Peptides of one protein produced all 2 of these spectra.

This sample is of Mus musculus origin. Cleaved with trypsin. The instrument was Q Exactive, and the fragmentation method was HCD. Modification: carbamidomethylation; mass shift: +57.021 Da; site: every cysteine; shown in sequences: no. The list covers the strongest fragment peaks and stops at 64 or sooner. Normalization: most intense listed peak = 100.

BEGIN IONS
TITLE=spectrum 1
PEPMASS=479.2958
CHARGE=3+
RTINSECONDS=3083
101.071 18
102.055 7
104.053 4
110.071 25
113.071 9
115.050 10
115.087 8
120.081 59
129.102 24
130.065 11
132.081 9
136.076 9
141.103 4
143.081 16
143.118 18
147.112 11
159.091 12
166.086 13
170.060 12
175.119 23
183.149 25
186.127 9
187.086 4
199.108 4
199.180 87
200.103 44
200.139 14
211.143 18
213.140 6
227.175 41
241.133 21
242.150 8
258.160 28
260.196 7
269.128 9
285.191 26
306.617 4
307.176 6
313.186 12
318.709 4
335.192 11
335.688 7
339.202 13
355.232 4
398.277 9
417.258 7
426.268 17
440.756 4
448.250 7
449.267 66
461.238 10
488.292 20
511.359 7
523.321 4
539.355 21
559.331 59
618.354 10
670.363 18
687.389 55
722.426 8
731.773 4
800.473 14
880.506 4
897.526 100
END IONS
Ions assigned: y1 175.119, y2 417.258, y3 488.292, y4 559.331, y5 687.389, y6 800.473, y7 897.526, y7++ 449.267, b2 227.175, b5 426.268, b6 539.355, y5-NH3 670.363, y5-NH3++ 335.688, y7-NH3 880.506, y7-NH3++ 440.756, a2 199.180, a5 398.277, a6 511.359, int(AA-CO) 115.087, int(AA) 143.081, int(LP-CO) 183.149, int(QA) 200.103, int(LP) 211.143, int(LQ) 242.150, int(LQA) 313.186, int(PLQ) 339.202, immonium Q 101.071
Possible sequences:
1) LLAAGLPLQAAK[GG]R (prob. 99%)

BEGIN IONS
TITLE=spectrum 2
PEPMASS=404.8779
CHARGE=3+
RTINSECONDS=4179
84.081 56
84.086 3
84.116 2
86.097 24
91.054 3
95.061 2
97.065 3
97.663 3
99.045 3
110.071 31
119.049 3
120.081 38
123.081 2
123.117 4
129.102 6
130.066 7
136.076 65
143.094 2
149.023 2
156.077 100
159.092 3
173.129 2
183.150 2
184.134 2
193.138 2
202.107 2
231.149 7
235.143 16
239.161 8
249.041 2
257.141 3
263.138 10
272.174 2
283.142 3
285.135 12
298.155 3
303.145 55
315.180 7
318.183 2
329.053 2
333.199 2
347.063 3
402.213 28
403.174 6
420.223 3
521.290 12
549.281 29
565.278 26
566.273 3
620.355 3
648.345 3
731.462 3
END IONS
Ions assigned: y1 156.077, y2 303.145, y4 565.278, y4++ 283.142, b2 315.180, b3 402.213, b4 549.281, b5 648.345, y2-H2O 285.135, b2-NH3 298.155, a4 521.290, a5 620.355, int(VY-CO) 235.143, int(VY) 263.138, immonium K-NH3 84.081, immonium H 110.071, immonium F 120.081, immonium Y 136.076, immonium W 159.092
Possible sequences:
1) KWSFVYVFH (prob. 99%)

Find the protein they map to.
Transmembrane glycoprotein NMB (Gpnmb, Q99P91).

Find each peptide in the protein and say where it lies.
LLAAGLPLQAAKR (12-24), KWSFVYVFH (170-178).

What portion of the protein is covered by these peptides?
22 out of 574 residues (4%).